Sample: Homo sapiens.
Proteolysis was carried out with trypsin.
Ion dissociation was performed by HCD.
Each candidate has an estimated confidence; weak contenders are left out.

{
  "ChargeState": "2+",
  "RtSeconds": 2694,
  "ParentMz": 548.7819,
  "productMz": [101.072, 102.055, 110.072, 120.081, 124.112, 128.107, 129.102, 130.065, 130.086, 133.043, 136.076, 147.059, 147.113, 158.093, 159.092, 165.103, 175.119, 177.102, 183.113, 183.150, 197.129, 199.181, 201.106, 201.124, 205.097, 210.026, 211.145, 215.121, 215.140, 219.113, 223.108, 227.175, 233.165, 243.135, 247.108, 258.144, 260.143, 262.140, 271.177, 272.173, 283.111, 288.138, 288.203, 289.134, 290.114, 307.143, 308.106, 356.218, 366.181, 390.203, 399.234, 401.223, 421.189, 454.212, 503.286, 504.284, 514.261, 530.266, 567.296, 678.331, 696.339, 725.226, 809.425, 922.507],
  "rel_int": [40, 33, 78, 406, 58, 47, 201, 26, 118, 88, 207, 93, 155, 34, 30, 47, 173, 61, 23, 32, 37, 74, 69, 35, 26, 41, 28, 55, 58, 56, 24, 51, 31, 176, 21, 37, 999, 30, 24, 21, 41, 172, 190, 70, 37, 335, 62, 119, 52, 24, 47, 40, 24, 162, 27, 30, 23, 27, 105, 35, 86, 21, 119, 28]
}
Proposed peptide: [+43.0058]-MLLELFC[+57.0215]K
Match confidence: 0.99
Mass error: +3.3 ppm
Source protein: Glutathione S-transferase omega-2 (GSTO2, Q9H4Y5)
Position in protein: 115-122
Protein's organism: Homo sapiens
Peaks accounted for: 102.055 (imm(E)) | 120.081 (imm(F)) | 129.102 (y1-H2O+) | 130.086 (y1-NH3+) | 133.043 (imm(C(cam))) | 147.059 (a1+) | 147.113 (y1+) | 199.181 (internal-LL-CO) | 215.140 (internal-LE-CO) | 227.175 (internal-LL) | 243.135 (internal-LE) | 260.143 (a2+) | 288.138 (b2+) | 289.134 (y2-H2O+) | 290.114 (y2-NH3+) | 307.143 (y2+) | 308.106 (internal-FC[+57.0215]) | 356.218 (internal-LLE) | 390.203 (internal-ELF) | 401.223 (b3+) | 421.189 (internal-LFC[+57.0215]) | 454.212 (y3+) | 503.286 (internal-LELF) | 530.266 (b4+) | 567.296 (y4+) | 678.331 (y5-H2O+) | 696.339 (y5+) | 809.425 (y6+) | 922.507 (y7+)